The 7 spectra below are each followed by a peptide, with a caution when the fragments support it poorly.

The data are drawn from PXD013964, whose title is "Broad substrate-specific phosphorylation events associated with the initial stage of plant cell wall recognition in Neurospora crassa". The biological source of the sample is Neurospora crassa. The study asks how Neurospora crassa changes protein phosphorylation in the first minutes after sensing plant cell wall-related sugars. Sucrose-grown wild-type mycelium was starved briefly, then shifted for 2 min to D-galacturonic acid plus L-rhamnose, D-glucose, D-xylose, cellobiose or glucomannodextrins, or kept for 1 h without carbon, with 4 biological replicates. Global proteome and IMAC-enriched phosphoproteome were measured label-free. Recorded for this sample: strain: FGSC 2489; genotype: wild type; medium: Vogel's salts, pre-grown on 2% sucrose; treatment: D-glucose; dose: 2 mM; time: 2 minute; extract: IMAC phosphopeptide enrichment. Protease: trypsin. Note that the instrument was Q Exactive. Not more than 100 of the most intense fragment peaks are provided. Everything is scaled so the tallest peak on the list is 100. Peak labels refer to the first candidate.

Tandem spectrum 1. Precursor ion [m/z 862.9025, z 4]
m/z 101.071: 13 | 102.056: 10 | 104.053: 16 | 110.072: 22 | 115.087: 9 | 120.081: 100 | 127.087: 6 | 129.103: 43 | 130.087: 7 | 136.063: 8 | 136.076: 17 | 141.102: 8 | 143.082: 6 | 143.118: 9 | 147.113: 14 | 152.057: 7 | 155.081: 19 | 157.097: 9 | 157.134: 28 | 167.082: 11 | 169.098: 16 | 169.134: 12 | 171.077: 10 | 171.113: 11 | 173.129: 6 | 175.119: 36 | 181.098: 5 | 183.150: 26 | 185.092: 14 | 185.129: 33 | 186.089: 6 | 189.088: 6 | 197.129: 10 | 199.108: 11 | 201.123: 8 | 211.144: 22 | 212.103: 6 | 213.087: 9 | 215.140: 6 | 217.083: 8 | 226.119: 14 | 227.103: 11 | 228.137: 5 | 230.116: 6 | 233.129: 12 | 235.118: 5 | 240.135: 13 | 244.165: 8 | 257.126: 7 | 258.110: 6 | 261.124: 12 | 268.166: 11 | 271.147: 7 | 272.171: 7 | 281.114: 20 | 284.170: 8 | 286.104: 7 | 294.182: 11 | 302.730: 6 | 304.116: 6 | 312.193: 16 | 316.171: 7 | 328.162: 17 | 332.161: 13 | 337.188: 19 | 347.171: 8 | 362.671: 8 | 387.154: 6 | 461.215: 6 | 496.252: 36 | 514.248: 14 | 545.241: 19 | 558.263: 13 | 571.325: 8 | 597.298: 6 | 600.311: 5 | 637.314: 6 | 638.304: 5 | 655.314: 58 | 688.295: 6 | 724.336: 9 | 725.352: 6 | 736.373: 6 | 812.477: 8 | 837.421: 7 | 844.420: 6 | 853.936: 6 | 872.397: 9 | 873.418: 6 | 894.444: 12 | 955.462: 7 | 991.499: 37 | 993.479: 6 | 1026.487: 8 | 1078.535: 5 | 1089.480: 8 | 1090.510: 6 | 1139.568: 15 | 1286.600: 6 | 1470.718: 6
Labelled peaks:
175.12 → y(1)
347.17 → y(3)
461.22 → y(4)
558.26 → y(5)
655.31 → y(6)
328.16 → y(6)(2+)
1089.48 → y(10)
545.24 → y(10)(2+)
185.13 → b(2)
316.17 → b(3)
872.40 → b(8)
1026.49 → b(10)
1139.57 → b(11)
1470.72 → b(14)
637.31 → y(6)-H2O
724.34 → y(7)-H3PO4
362.67 → y(7)-H3PO4(2+)
837.42 → y(8)-H3PO4
894.44 → y(9)-H3PO4
991.50 → y(10)-H3PO4
496.25 → y(10)-H3PO4(2+)
1078.54 → y(11)-H3PO4
157.13 → a(2)
844.42 → a(8)
127.09 → int. PG-CO
141.10 → int. AP-CO
143.12 → int. GI-CO
155.08 → int. PG
157.10 → int. SP-CO
167.08 → int. SP-H2O
169.10 → int. AP
171.08 → int. TS-H2O
171.11 → int. GI
183.15 → int. IP-CO
185.09 → int. SP
186.09 → int. AN
189.09 → int. TS
197.13 → int. LT-H2O
211.14 → int. IP
212.10 → int. PN
215.14 → int. LT
217.08 → int. DT
233.13 → int. PY-CO
235.12 → int. HP
261.12 → int. PY
268.17 → int. PGI
286.10 → int. TSD-H2O
294.18 → int. PLT-H2O
304.12 → int. TSD
312.19 → int. PLT
332.16 → int. PYA
514.25 → int. PLTSD
104.05 → Imm-M
110.07 → Imm-H
120.08 → Imm-F
136.08 → Imm-Y
Best match: IAMANSFHPGIPYAPLTSDTTSSPGLS[Phospho]PPNGDR
Chance of being right: 0.99
Chemical formula: C147H227N40O52PS
Explained intensity: 68%
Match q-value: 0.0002
Neutral mass: 3447.581 Da
Residues whose order the peaks leave open: I1-A2, A4-H8, P9-G10, P12-A14, P15-S23, P24-S27, G31-D32

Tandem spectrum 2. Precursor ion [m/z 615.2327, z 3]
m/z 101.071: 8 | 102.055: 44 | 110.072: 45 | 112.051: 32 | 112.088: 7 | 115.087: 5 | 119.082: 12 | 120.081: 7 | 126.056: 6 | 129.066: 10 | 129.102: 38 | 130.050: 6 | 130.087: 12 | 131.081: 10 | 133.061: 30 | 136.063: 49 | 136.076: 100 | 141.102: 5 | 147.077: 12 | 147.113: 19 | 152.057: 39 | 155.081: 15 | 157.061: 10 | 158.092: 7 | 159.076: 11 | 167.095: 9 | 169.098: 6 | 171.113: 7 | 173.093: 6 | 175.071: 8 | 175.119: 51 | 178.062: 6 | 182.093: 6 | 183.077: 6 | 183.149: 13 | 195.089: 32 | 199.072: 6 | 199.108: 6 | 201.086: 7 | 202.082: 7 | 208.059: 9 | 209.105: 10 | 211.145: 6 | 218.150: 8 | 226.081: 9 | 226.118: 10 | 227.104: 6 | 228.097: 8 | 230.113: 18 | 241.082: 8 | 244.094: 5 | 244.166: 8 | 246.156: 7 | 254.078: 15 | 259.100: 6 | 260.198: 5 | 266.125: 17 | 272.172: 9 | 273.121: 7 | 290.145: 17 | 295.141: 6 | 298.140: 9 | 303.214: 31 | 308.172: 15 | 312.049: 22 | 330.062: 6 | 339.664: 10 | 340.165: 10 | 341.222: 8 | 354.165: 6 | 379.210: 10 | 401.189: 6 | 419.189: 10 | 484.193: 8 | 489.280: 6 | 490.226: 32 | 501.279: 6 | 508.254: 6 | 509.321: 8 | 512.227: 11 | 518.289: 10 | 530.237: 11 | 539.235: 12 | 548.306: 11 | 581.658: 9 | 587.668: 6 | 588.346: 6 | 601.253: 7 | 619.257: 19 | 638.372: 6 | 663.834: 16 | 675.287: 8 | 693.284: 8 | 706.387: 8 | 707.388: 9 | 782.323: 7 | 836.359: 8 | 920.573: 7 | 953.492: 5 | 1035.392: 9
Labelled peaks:
175.12 → y(1)
290.15 → y(2)
419.19 → y(3)
490.23 → y(4)
195.09 → b(2)
266.13 → b(3)
530.24 → b(5)
158.09 → y(1)-NH3
273.12 → y(2)-NH3
601.25 → y(5)-H2O
512.23 → b(5)-H2O
675.29 → b(6)-H2O
167.10 → a(2)
102.06 → Imm-E
110.07 → Imm-H
112.09 → Imm-R-NH3
136.08 → Imm-Y
Best match: GHAYTYSS[Phospho]DYEAEDR
Chance of being right: 0.40
Runners-up: GHAYTYS[Phospho]SDYEAEDR (prob. 0.40); GHAYTYSSDY[Phospho]EAEDR (prob. 0.10)
Neutral mass: 1842.676 Da

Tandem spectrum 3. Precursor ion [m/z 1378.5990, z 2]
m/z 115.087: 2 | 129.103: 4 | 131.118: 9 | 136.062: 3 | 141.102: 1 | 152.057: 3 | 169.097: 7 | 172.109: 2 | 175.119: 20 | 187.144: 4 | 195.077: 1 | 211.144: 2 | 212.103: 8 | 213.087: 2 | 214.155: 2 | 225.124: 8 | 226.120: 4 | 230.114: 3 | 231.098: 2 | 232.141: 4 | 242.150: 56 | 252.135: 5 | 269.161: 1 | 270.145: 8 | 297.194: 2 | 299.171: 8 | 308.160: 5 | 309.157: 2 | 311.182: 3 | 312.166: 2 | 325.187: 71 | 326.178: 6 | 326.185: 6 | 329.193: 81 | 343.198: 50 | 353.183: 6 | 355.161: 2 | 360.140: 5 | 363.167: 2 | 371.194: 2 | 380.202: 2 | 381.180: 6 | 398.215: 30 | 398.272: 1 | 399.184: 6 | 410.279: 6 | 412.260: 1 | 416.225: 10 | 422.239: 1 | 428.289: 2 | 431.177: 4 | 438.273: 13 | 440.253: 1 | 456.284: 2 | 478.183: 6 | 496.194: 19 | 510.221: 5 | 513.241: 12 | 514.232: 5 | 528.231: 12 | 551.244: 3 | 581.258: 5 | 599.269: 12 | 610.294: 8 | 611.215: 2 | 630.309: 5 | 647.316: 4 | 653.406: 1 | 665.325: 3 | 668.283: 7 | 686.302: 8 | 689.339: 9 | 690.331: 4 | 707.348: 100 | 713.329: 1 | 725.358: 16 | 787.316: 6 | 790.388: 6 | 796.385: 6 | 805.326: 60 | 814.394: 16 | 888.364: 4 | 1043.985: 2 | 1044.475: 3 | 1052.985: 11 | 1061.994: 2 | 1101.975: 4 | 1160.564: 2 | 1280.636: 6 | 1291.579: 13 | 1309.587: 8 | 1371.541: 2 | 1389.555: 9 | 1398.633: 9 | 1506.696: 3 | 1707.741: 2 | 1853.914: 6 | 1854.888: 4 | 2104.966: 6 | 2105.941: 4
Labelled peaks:
175.12 → y(1)
232.14 → y(2)
329.19 → y(3)
496.19 → y(4)
611.22 → y(5)
805.33 → y(7)
242.15 → b(2)
343.20 → b(3)
456.28 → b(4)
311.18 → y(3)-H2O
312.17 → y(3)-NH3
398.22 → y(4)-H3PO4
478.18 → y(4)-H2O
513.24 → y(5)-H3PO4
610.29 → y(6)-H3PO4
707.35 → y(7)-H3PO4
787.32 → y(7)-H2O
888.36 → y(8)-H3PO4
1389.56 → y(13)-H3PO4
1101.98 → y(21)-H3PO4(2+)
225.12 → b(2)-NH3
325.19 → b(3)-H2O
438.27 → b(4)-H2O
214.16 → a(2)
428.29 → a(4)
141.10 → int. PA-CO
169.10 → int. PA
211.14 → int. IP
212.10 → int. QT-H2O
213.09 → int. PD
230.11 → int. QT
231.10 → int. TE
252.14 → int. PAT-H2O
270.15 → int. PAT
360.14 → int. TEE
431.18 → int. ATEE
440.25 → int. QTIP
528.23 → int. PATEE
599.27 → int. PATEEA
Best match: LQTIPATEEASKPSGMET[Phospho]PPDS[Phospho]PGR
Chance of being right: 0.80
Runners-up: LQTIPATEEAS[Phospho]KPSGMETPPDS[Phospho]PGR (prob. 0.15)
Neutral mass: 2755.183 Da

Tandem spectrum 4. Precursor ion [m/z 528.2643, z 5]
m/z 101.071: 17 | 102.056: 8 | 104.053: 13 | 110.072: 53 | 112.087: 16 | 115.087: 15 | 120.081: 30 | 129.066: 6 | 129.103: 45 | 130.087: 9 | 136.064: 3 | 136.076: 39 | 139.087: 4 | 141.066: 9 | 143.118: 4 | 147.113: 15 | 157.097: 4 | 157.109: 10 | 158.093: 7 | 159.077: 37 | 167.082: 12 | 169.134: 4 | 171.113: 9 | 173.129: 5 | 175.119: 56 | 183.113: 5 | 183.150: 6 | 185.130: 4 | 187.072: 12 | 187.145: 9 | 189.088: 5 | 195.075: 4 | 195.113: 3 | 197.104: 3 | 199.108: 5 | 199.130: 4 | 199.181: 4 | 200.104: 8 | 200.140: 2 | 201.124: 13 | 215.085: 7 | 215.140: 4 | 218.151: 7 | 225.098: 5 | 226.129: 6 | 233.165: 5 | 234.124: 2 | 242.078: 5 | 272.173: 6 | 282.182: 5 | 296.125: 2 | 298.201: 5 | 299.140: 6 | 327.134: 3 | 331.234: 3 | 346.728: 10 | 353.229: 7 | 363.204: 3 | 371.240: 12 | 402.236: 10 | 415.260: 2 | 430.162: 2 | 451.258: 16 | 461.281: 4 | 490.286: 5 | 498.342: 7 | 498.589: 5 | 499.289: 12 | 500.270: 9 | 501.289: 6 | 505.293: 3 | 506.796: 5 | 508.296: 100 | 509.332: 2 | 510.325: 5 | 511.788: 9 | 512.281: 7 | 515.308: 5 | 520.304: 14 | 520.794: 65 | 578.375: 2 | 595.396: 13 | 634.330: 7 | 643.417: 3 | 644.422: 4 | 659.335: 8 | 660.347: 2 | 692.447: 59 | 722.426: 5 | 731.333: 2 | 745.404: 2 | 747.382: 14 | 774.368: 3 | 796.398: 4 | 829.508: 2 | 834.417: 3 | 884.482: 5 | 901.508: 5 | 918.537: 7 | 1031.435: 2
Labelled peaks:
175.12 → y(1)
498.34 → y(4)
595.40 → y(5)
298.20 → y(5)(2+)
692.45 → y(6)
346.73 → y(6)(2+)
829.51 → y(7)
415.26 → y(7)(2+)
187.07 → b(2)
157.11 → y(1)-H2O
158.09 → y(1)-NH3
1031.44 → b(10)-H2O
159.08 → a(2)
101.07 → Imm-Q
104.05 → Imm-M
110.07 → Imm-H
112.09 → Imm-R-NH3
Best match: DANGGRIS[Phospho]PTLAQQTMSHPPPLLR
Chance of being right: 0.85
Chemical formula: C109H182N35O37PS
Explained intensity: 30%
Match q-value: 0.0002
Neutral mass: 2636.285 Da
Residues whose order the peaks leave open: D1-A2, N3-S17, P21-L23

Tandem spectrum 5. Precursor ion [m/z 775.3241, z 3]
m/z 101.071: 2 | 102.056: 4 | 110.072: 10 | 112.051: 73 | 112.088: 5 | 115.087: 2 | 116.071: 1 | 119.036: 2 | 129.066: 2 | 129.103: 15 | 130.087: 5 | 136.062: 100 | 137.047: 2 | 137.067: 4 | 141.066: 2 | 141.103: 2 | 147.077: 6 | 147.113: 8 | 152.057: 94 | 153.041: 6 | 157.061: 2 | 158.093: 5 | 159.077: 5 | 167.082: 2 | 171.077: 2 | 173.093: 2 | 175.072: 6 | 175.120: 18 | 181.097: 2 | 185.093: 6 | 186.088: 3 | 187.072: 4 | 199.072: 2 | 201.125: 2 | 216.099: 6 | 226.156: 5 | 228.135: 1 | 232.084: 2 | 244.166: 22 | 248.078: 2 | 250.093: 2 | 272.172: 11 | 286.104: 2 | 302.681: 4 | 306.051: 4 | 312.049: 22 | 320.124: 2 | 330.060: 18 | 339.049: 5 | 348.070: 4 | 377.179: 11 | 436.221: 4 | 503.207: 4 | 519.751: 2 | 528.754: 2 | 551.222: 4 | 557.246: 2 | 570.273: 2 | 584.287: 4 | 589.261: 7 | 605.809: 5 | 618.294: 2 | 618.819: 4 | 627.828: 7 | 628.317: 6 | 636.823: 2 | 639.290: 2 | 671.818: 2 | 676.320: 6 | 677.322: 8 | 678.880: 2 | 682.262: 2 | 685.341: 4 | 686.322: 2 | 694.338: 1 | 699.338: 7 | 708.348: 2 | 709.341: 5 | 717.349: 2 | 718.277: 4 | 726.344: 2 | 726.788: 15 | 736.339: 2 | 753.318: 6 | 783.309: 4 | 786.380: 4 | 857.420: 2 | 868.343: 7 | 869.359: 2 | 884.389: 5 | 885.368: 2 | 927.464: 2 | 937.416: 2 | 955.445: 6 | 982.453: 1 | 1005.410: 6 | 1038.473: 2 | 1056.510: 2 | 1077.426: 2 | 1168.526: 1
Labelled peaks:
147.11 → y(1)
244.17 → y(2)
175.07 → b(2)
589.26 → b(5)
686.32 → b(6)
955.45 → b(9)
1056.51 → b(10)
528.75 → b(10)(2+)
671.82 → b(13)(2+)
129.10 → y(1)-H2O
130.09 → y(1)-NH3
226.16 → y(2)-H2O
551.22 → y(5)-H3PO4
682.26 → y(6)-H3PO4
783.31 → y(7)-H3PO4
937.42 → y(17)-H2O(2+)
157.06 → b(2)-H2O
286.10 → b(3)-H2O
519.75 → b(10)-H2O(2+)
570.27 → b(11)-H2O(2+)
147.08 → a(2)
102.06 → Imm-E
112.09 → Imm-R-NH3
Best match: SSEERPPTATTNATTMS[Phospho]AS[Phospho]PK
Chance of being right: 0.75
Runners-up: SSEERPPTATTNATT[Phospho]MSAS[Phospho]PK (prob. 0.05)
Neutral mass: 2322.950 Da

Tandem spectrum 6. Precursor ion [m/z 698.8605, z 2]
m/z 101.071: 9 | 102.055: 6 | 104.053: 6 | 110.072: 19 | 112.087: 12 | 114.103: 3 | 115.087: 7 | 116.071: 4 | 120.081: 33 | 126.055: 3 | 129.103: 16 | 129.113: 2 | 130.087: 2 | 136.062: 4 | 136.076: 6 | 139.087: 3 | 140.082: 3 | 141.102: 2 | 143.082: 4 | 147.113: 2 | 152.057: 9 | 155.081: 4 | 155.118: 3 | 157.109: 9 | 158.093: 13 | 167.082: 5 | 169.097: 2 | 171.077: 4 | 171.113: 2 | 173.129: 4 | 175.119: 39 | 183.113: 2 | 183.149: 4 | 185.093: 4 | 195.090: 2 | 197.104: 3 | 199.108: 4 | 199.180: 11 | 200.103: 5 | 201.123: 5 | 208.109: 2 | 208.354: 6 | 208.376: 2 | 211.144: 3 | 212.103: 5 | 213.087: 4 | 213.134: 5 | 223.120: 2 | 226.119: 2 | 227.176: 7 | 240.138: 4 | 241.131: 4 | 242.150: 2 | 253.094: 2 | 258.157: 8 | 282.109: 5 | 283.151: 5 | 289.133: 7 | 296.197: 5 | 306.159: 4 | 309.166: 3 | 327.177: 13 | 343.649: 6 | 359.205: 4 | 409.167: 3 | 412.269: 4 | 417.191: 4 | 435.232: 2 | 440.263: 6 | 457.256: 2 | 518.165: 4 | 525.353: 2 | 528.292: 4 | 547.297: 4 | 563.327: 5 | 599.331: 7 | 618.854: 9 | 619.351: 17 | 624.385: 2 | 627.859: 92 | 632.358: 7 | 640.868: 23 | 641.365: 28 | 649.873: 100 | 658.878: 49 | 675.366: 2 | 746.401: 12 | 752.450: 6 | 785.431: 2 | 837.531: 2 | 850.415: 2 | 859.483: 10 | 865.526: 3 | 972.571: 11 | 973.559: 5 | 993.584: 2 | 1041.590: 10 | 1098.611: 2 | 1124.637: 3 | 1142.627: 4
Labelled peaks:
175.12 → y(1)
306.16 → y(2)
547.30 → y(4)
675.37 → y(5)
746.40 → y(6)
859.48 → y(7)
972.57 → y(8)
258.16 → b(2)
850.42 → b(7)
157.11 → y(1)-H2O
158.09 → y(1)-NH3
289.13 → y(2)-NH3
417.19 → y(3)-NH3
1041.59 → y(9)-H3PO4
1142.63 → y(10)-H3PO4
241.13 → b(2)-NH3
327.18 → b(3)-H3PO4
440.26 → b(4)-H3PO4
624.39 → b(6)-H3PO4
752.45 → b(7)-H3PO4
865.53 → b(8)-H3PO4
993.58 → b(9)-H3PO4
1124.64 → b(10)-H3PO4
129.11 → a(1)
649.87 → parent-H3PO4(2+)
101.07 → Imm-Q
104.05 → Imm-M
112.09 → Imm-R-NH3
Best match: RTS[Phospho]LIAQLQMR
Chance of being right: 0.99
Chemical formula: C55H102N19O19PS
Explained intensity: 37%
Neutral mass: 1395.706 Da
Residues whose order the peaks leave open: R1-T2, L8-Q9

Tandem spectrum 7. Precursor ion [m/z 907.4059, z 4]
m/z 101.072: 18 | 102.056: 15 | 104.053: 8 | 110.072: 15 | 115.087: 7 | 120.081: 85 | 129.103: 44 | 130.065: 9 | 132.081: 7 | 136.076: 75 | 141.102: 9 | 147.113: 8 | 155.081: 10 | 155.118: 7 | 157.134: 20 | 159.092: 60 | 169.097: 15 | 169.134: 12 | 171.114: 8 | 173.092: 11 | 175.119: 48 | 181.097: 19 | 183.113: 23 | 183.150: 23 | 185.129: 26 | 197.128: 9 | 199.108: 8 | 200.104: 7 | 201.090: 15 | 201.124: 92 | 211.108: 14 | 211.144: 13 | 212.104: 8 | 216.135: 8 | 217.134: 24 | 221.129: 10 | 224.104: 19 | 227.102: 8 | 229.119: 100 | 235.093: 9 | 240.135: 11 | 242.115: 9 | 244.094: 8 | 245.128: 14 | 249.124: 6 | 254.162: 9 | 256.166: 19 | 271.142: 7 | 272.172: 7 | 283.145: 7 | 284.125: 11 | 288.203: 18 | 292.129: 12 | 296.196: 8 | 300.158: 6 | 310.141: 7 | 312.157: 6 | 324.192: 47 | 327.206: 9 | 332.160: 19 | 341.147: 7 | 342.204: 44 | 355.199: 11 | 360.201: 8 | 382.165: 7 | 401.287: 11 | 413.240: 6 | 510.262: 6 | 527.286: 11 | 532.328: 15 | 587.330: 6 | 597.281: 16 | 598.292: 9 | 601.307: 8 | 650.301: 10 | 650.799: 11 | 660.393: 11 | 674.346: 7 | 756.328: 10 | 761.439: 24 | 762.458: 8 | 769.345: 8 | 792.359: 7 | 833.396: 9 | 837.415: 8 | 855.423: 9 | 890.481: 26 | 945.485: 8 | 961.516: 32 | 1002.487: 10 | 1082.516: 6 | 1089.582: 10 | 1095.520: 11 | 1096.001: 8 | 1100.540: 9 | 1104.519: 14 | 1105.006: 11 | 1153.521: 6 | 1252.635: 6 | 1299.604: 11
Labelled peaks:
175.12 → y(1)
288.20 → y(2)
401.29 → y(3)
532.33 → y(4)
660.39 → y(5)
761.44 → y(6)
890.48 → y(7)
961.52 → y(8)
1089.58 → y(9)
1252.64 → y(10)
173.09 → b(2)
155.08 → b(2)-H2O
242.12 → b(3)-H2O
355.20 → b(4)-H2O
101.07 → Imm-Q
102.06 → Imm-E
104.05 → Imm-M
120.08 → Imm-F
136.08 → Imm-Y
159.09 → Imm-W
Best match: ATSIS[Phospho]ADSMDQWPLGGKDESAFYQAETQMLIR
Chance of being right: 0.25
Runners-up: ATS[Phospho]ISADSMDQWPLGGKDESAFYQAETQMLIR (prob. 0.25); ATSISADS[Phospho]MDQWPLGGKDESAFYQAETQMLIR (prob. 0.25); ATSISADSMDQWPLGGKDES[Phospho]AFYQAETQMLIR (prob. 0.05)
Neutral mass: 3625.594 Da